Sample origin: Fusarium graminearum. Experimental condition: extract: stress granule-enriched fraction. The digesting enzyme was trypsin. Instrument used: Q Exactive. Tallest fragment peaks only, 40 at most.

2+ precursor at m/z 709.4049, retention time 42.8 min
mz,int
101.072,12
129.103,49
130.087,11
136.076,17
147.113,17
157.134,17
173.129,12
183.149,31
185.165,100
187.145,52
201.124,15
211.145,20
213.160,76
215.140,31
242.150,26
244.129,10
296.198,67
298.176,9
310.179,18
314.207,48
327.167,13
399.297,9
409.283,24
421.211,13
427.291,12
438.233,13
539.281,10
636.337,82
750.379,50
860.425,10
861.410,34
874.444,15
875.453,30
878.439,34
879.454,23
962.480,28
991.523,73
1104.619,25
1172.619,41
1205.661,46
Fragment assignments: 147.113 (y1+ +K); 310.179 (y2+ +Y); 438.233 (y3+ +Q); 539.281 (y4+ +T); 636.337 (y5+ +P); 750.379 (y6+ +N); 878.439 (y7+ +Q); 991.523 (y8+ +L); 1104.619 (y9+ +I); 1205.661 (y10+ +T); 213.160 (b2+ +IV); 314.207 (b3+ +T); 427.291 (b4+ +I); 129.103 (y1-H2O+); 130.087 (y1-NH3+); 421.211 (y3-NH3+); 860.425 (y7-H2O+); 861.410 (y7-NH3+); 296.198 (b3-H2O+); 409.283 (b4-H2O+); 185.165 (a2+); 399.297 (a4+); 173.129 (VT-CO internal); 187.145 (TI-CO internal); 201.124 (VT internal); 215.140 (TI internal); 242.150 (LQ internal); 327.167 (PTQ internal); 101.072 (imm. Q); 136.076 (imm. Y)
Best hit: IVTILQNPTQYK
Conf.: near certain, 99%
Close rivals: none
Modified residues: none
Formula: C65H108N16O19
Monoisotopic mass: 1416.7977 Da
Bond coverage: 10 of 11
From protein: Uncharacterized protein (FUG_LOCUS507896, A0A2H3FLD1)
Protein's organism: Gibberella zeae
Residues the ladder does not order: I1-V2